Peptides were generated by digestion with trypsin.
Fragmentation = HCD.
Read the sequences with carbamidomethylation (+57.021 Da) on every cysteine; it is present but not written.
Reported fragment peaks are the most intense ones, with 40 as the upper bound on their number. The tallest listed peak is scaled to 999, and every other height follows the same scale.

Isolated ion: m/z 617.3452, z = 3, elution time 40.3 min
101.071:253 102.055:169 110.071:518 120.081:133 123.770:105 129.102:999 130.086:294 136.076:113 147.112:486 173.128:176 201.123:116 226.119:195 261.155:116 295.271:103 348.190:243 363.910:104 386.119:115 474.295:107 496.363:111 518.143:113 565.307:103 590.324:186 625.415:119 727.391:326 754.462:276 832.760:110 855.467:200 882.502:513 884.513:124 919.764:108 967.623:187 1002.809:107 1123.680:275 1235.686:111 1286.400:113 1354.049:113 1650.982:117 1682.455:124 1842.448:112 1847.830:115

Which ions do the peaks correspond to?
101.07: imm. Q, 102.06: imm. E, 110.07: imm. H, 129.10: y1-H2O, 130.09: y1-NH3, 147.11: y1, 261.16: y2, 348.19: y3, 496.36: b4, 590.32: y5, 625.42: b5, 882.50: b7

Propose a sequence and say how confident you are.
IRLLEEQLQHEISNK [secure]

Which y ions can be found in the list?
y1, y2, y3 and y5.

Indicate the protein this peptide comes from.
Kinectin (KTN1, Q86UP2), residues 682 to 696.

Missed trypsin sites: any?
1 missed, following R2.

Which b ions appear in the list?
b4, b5 and b7.